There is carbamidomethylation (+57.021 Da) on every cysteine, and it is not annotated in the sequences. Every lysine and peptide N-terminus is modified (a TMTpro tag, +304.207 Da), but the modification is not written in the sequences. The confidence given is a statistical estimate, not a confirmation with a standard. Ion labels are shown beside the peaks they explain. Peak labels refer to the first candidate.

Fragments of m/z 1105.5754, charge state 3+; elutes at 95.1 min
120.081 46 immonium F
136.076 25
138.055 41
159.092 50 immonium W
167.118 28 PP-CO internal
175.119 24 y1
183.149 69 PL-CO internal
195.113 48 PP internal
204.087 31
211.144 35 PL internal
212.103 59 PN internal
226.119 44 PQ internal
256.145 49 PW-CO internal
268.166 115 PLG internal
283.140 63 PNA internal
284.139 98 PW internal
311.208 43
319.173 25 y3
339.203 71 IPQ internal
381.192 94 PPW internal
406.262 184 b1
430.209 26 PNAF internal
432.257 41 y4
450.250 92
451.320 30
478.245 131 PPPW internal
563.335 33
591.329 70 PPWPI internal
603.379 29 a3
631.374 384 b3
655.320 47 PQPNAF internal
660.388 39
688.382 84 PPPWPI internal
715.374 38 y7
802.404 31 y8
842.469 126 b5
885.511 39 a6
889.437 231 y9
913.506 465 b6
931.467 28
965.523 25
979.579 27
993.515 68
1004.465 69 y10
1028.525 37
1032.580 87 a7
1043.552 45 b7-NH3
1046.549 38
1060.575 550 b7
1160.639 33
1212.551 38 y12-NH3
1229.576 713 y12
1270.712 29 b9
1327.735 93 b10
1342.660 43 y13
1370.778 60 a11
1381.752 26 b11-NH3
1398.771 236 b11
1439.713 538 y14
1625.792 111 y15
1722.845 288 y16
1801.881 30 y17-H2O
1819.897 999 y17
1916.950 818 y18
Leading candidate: TPQPNAFPLGAPPPWPIPQDSSGPELGSR (99%)
Chemical formula: C145[13C]7H229N37[15N]2O44 | Calculated mass: 3313.7056 Da | Explained intensity: 93% | Stretches of unproven order: P2-Q3, P4-N5, P8-L9, P18-Q19, G23-E25, G27-S28

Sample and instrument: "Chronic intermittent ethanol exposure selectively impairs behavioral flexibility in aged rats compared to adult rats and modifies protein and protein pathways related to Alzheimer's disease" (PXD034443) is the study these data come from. The sample under study is from Rattus norvegicus. Sample details: material: hippocampus; time: aged (70 weeks old at start); tmt mix: ethanol gavage and water gavage rats; fraction: 7. Digestion of the proteins employed trypsin. Mass spectrometer: Q Exactive HF.